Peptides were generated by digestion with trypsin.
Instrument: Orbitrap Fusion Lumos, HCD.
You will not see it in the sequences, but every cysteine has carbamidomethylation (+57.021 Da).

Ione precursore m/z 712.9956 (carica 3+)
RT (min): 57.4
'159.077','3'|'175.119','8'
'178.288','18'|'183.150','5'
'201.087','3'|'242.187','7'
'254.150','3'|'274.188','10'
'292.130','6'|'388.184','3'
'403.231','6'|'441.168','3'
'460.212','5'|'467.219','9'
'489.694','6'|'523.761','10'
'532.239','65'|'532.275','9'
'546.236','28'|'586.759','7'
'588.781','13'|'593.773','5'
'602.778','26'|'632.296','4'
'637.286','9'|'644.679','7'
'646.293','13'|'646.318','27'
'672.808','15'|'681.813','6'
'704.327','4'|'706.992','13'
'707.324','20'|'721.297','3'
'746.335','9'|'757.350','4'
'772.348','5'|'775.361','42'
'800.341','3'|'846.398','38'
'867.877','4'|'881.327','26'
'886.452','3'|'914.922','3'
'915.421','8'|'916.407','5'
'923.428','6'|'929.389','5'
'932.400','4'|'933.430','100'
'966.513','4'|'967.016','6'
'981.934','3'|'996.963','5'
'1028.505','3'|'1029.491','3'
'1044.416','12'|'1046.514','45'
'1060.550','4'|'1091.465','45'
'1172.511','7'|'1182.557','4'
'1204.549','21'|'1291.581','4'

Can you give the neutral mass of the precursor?
2135.965 Da; that is (m/z − 1.00728) times 3.

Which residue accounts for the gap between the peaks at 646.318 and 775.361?
The step is 129.043; glutamate (E) has residue mass 129.043 and matches it.

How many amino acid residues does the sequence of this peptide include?
It has 18 residues.

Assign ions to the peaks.
933.430  y8
1091.465  b9
1046.514  y9
775.361  y6
846.398  y7
546.236  b9 2+
646.318  y5
881.327  b7
602.778  b10 2+
1204.549  b10
707.324  precursor-NH3 3+
672.808  b12-H2O 2+
706.992  precursor-H2O 3+
646.293  b11 2+
274.188  y2
523.761  y9 2+
637.286  b11-H2O 2+
532.275  y4
467.219  y8 2+
746.335  b13 2+
175.119  y1
915.421  y8-H2O
923.428  y15 2+
681.813  b12 2+
489.694  b8 2+
403.231  y3
292.130  b3
916.407  y8-NH3
593.773  b10-H2O 2+
996.963  y16 2+
867.877  b15 2+
1291.581  b11
757.350  y6-H2O
932.400  b16 2+
1028.505  y9-H2O
721.297  b6
201.087  int AE
441.168  b7 2+
388.184  y6 2+
159.077  int SA
1029.491  y9-NH3
981.934  b17 2+
914.922  y15-NH3 2+

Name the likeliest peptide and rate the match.
SGFYEHCPILSAENEEVR (confident, 99%)

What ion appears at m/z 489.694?
m/z 489.694 corresponds to b8 2+, i.e. the first 8 residues (SGFYEHCP), charge 2+.

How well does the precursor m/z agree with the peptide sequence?
That is an error of +3.2 ppm, since the calculated m/z is 712.9933.

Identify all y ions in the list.
y1, y2, y3, y4, y5, y6, y7, y8, y9, y15 and y16.

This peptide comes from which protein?
Arginine--tRNA ligase (argS, Q8XCH2), residues 531 to 548.